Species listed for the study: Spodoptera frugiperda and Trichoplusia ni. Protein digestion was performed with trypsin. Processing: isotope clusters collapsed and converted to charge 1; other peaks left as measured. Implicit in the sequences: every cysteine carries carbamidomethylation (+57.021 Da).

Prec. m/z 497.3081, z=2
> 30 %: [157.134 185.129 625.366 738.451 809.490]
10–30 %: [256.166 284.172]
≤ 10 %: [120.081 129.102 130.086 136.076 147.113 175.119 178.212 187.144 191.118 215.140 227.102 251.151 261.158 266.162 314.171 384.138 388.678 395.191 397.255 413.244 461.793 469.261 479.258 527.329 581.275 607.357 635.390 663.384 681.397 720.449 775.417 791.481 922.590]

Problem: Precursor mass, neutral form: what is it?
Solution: 992.602 Da, from (m/z − 1.00728) × 2.

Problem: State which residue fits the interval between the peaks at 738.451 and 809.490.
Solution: The separation is 71.039, consistent with alanine (A) at residue mass 71.037.

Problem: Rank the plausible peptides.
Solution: ALALEVLHK, almost certain, 99%

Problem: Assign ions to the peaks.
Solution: y1-H2O (129.102), y1-NH3 (130.086), y1 (147.113), a2 (157.134), b2 (185.129), LH internal (251.151), b3 (256.166), y2-H2O (266.162), y2 (284.172), ALE internal (314.171), y3 (397.255), y8²⁺ (461.793), EVLH internal (479.258), y5-H2O (607.357), y5 (625.366), y6-H2O (720.449), y6 (738.451), y7-H2O (791.481), y7 (809.490)

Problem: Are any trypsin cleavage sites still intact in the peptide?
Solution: None.